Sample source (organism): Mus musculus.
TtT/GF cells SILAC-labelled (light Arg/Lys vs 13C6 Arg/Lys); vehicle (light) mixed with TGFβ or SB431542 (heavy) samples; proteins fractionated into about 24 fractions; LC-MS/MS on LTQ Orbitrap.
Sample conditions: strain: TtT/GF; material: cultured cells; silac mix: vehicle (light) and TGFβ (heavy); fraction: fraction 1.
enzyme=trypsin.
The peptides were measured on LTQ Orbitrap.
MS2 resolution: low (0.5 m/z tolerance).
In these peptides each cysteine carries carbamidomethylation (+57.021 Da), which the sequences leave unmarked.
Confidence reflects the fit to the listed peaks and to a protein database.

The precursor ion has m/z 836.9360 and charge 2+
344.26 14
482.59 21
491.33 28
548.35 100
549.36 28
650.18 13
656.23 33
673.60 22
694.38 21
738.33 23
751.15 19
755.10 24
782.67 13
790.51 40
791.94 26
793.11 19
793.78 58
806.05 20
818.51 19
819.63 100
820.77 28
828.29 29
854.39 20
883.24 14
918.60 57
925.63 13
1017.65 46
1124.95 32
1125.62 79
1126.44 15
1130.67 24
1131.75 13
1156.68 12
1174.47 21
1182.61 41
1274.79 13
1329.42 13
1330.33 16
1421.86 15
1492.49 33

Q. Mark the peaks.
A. y2 at 344.26, y3 at 491.33, y4 at 548.35, y6 at 790.51, y7 at 918.60, y8 at 1017.65, y9 at 1130.67, b6 at 656.23, b10 at 1125.62, b11 at 1182.61, b7-NH3 at 738.33, precursor-H2O²⁺ at 828.29, y4 iso1 at 549.36, b10 iso1 at 1126.44, y9 iso1 at 1131.75

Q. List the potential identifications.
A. DEINALVQELGFYR(+6.02), 0.99

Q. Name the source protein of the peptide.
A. Selenoprotein M (Selenom, Q8VHC3), residues 103 to 116.

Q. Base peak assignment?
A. The m/z 548.35 peak is y4, meaning the last 4 residues (GFYR), charge 1+.